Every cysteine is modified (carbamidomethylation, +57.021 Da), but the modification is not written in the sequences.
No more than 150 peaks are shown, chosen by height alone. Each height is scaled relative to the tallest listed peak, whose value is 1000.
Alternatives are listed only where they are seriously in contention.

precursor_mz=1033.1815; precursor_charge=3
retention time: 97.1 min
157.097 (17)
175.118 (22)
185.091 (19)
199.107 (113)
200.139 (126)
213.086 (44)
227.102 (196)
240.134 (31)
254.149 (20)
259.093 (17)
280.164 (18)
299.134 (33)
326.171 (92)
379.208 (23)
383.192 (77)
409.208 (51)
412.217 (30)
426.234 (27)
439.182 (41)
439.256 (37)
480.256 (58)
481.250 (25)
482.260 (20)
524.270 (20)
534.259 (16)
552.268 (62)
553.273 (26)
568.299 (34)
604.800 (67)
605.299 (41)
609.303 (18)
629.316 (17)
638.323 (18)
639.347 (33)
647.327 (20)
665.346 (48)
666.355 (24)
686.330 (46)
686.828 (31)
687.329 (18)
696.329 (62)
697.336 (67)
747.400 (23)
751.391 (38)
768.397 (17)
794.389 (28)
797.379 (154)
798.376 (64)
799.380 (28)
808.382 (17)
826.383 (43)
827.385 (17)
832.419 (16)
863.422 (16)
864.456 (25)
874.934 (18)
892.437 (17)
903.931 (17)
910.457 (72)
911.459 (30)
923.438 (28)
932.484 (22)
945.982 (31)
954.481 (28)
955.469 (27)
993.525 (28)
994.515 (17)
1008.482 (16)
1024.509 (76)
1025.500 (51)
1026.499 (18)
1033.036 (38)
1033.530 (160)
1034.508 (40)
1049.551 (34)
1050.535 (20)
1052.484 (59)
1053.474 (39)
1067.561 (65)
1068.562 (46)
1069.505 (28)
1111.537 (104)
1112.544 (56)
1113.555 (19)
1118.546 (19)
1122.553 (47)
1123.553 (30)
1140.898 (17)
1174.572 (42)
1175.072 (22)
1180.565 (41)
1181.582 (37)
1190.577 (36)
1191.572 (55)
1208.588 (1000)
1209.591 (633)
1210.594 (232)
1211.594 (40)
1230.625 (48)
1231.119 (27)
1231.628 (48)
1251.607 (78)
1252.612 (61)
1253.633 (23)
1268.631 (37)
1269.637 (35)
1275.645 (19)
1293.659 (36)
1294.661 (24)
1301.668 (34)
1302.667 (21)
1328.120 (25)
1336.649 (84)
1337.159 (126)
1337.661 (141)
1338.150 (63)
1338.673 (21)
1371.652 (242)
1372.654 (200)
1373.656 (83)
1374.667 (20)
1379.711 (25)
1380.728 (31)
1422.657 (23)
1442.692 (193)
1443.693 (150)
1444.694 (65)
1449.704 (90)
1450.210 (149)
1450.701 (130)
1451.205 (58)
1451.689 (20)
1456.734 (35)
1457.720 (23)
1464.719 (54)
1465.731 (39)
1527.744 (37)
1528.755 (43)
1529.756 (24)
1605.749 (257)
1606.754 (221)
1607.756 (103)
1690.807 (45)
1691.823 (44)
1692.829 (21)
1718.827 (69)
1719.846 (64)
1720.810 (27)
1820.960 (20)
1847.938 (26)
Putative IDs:
#1 AKPEPDILEEEKIYAYPSNITSETGFR (99%)
Mods: none | Explained intensity: 74% | Bonds covered: 21 of 26 | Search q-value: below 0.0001 | From protein: Transmembrane protein 192 (TMEM192, Q8IY95) | Protein positions: 200-226 | Residues the ladder does not order: A1-K2, P3-E4, P5-D6, L8-E9, G25-F26
Fragment annotation: [(1208.588, "y11"), (1209.591, "y11 iso1"), (1605.749, "y14"), (1371.652, "y12"), (1210.594, "y11 iso2"), (1606.754, "y14 iso1"), (1372.654, "y12 iso1"), (227.102, "int(PE)"), (1442.692, "y13"), (797.379, "y7"), (1443.693, "y13 iso1"), (1450.210, "y25++ iso1"), (1337.661, "y23++ iso2"), (1450.701, "y25++ iso2"), (200.139, "b2"), (1337.159, "y23++ iso1"), (199.107, "int(PE-CO)"), (1111.537, "y10"), (1607.756, "y14 iso2"), (326.171, "int(PDI)"), (1449.704, "y25++"), (1336.649, "y23++"), (1373.656, "y12 iso2"), (1251.607, "b11"), (1024.509, "y9"), (910.457, "y8"), (1718.827, "y15"), (604.800, "y11++"), (697.336, "int(PDILEE)"), (1444.694, "y13 iso2"), (798.376, "y7 iso1"), (696.329, "y6"), (552.268, "int(PEPDI)"), (1252.612, "b11 iso1"), (480.256, "y4"), (1451.205, "y25++ iso3"), (1112.544, "y10 iso1"), (1191.572, "y11-NH3"), (409.208, "b4-NH3"), (1231.628, "y21++ iso2"), (1230.625, "y21++"), (665.346, "int(PEPDIL)"), (1122.553, "b10"), (686.330, "y12++"), (213.086, "int(PD)"), (439.182, "int(PEPD)"), (605.299, "y11++ iso1"), (1211.594, "y11 iso3"), (751.391, "b7"), (439.256, "int(PDIL)"), (1190.577, "y11-H2O"), (568.299, "int(PDILE)"), (299.134, "int(PSN)"), (686.828, "y12++ iso1"), (1123.553, "b10 iso1"), (412.217, "int(PSNI)"), (911.459, "y8 iso1"), (993.525, "b9"), (799.380, "y7 iso2"), (426.234, "b4"), (1231.119, "y21++ iso1"), (553.273, "int(PEPDI) iso1"), (1379.711, "b12"), (666.355, "int(PEPDIL) iso1"), (379.208, "y3"), (175.118, "y1"), (1374.667, "y12 iso3"), (1113.555, "y10 iso2"), (185.091, "int(PS)"), (609.303, "y5"), (638.323, "b6"), (280.164, "b3-NH3"), (687.329, "y12++ iso2"), (157.097, "int(PS-CO)"), (259.093, "int(EE)")]

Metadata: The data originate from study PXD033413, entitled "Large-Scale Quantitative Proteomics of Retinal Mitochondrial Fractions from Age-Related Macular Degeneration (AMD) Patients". Biological source: Homo sapiens. Experimental condition: material: retinal pigment epithelium, organelle-enriched fraction; clinical group: early AMD (Minnesota Grading System stage 2). Proteins were subjected to digestion with trypsin. Acquisition was done on Orbitrap Fusion Lumos.